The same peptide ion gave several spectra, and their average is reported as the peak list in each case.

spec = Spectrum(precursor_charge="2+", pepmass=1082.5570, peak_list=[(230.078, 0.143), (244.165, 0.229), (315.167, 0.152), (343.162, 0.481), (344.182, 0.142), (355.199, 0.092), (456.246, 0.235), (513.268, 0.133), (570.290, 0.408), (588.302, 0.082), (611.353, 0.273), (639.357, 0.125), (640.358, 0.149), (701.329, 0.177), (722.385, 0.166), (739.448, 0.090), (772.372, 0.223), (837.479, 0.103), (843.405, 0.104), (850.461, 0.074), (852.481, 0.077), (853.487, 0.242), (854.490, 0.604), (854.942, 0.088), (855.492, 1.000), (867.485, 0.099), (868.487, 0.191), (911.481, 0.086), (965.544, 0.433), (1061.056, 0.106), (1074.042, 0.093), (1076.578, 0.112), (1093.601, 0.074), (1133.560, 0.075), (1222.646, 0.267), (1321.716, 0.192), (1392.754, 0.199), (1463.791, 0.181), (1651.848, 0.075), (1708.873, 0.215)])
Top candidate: (+43.01)-GEILGGMAAVEQPEKPAAQPK, 99%
Formula: C93H154N26O31S | Calculated monoisotopic mass: 2163.0994 Da | Bond coverage: 15 of 20 | Protein match: Small ribosomal subunit protein uS3 (rpsC, P0A7V3) | Location: 205-225 | Order taken from the database: G1-E2, P16-Q19, P20-K21
Fragment matches:
230.078 b2
244.165 y2
315.167 a3
343.162 b3
355.199 y3-NH3
456.246 b4
513.268 b5
570.290 b6
611.353 y6
701.329 b7
739.448 y7
772.372 b8
843.405 b9
854.942 y17++
868.487 y8
911.481 y18++
965.544 y9
1074.042 parent-NH3++
1076.578 y10-NH3
1093.601 y10
1222.646 y11
1321.716 y12
1392.754 y13
1463.791 y14
1651.848 y16
1708.873 y17

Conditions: The sample comes from Escherichia coli. Spectra were acquired by HCD fragmentation.